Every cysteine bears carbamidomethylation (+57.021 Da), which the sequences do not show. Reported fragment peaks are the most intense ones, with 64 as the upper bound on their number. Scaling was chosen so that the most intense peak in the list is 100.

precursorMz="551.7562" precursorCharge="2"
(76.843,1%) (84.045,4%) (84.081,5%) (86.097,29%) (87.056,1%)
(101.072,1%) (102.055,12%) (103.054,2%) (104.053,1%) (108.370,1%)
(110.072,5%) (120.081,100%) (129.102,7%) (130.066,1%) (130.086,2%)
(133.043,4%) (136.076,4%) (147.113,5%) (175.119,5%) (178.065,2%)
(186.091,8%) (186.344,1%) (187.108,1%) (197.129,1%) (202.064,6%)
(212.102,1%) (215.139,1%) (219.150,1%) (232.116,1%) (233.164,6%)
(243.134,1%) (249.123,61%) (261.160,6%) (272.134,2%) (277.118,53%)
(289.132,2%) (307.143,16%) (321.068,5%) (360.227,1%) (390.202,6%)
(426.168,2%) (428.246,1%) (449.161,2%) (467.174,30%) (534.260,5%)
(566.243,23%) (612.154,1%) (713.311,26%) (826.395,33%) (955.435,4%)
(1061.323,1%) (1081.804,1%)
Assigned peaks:
- y1 +K, 147.113
- y2 +C, 307.143
- y3 +C, 467.174
- y4 +V, 566.243
- y5 +F, 713.311
- y6 +L, 826.395
- y7 +E, 955.435
- b2 +FE, 277.118
- b3 +L, 390.202
- y1-H2O, 129.102
- y1-NH3, 130.086
- y2-H2O, 289.132
- y3-H2O, 449.161
- a2, 249.123
- internal EL-CO, 215.139
- internal LF-CO, 233.164
- internal EL, 243.134
- internal LF, 261.160
- internal CC, 321.068
- internal LFV, 360.227
- imm. E-H2O, 84.045
- imm. K-NH3, 84.081
- imm. L/I, 86.097
- imm. E, 102.055
- imm. F, 120.081
- imm. C(cam), 133.043
Interpretation: FELFVCCK (99%)
Modifications: only the fixed ones
Formula: C50H75N11O13S2
Mass error: -0.8 ppm
Explained intensity: 88%
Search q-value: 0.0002
Protein: Lysine--tRNA ligase (NEMVEDRAFT_v1g228574, A7RR97)
Residues: 462-469
Neutral mass: 1101.498 Da

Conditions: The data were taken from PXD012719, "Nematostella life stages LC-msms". Taxon: Nematostella vectensis. Proteolytic enzyme: trypsin. Measurements were performed with Q Exactive as the instrument. Multiply charged fragments may be listed at their singly charged m/z, since the data were charge-deconvoluted.